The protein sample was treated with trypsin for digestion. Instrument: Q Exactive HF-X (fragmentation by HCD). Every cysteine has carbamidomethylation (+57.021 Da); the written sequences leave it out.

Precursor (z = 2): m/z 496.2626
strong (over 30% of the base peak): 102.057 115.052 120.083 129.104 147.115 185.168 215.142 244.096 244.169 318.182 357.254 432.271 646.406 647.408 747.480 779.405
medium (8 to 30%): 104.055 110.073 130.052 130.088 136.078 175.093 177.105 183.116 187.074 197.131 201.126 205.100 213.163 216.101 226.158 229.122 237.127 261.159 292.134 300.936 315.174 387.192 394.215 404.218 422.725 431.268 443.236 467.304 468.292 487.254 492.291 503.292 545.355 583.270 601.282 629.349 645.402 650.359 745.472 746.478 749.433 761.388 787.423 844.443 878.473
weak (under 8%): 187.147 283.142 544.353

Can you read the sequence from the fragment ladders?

At charge 2+, a precursor m/z of 496.2626 gives a neutral mass of 990.511 Da.

Series: y; read from: C-terminus; start: water plus a proton (19.018):
y1 147.115: +128.097 = K
y2 244.169: +97.054 = P
y4 492.291: +248.122 = possibly F + T (order not shown)
y5 629.349: +137.058 = H
y7 787.423: +158.074 = possibly A + S, or G + T (order not shown)
y8 844.443: +57.020 = G
From the last y ion up to MH+: 147.07 = F

b series, N-terminal residue first, counted from a proton (1.007):
b2 205.100: +204.093 = possibly F + G (order not shown)
b3 292.134: +87.034 = S
b(n) 601.282: +309.148 = an unread stretch
Mass difference, last b ion to MH+ minus H2O: 372.23 = an unread stretch

Joining the ladders at b 292.134 and y 629.349: 71.04 = A
Joining the ladders at b 601.282 and y 492.291: 101.05 = T
Joining the ladders at b 601.282 and y 244.169: 147.07 = F

The peptide in the match is FGSAHTFPK, at 990.492 Da by calculation.

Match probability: 99%
Marked peaks:
mz,ion
110.073,imm. H
120.083,imm. F
129.104,y1-H2O
130.088,y1-NH3
147.115,y1
177.105,a2
205.100,b2
216.101,internal-GSA
226.158,y2-H2O
244.169,y2
292.134,b3
315.174,y5++
394.215,y7++
422.725,y8++
487.254,parent-H2O++
492.291,y4
583.270,b6-H2O
601.282,b6
629.349,y5
787.423,y7
844.443,y8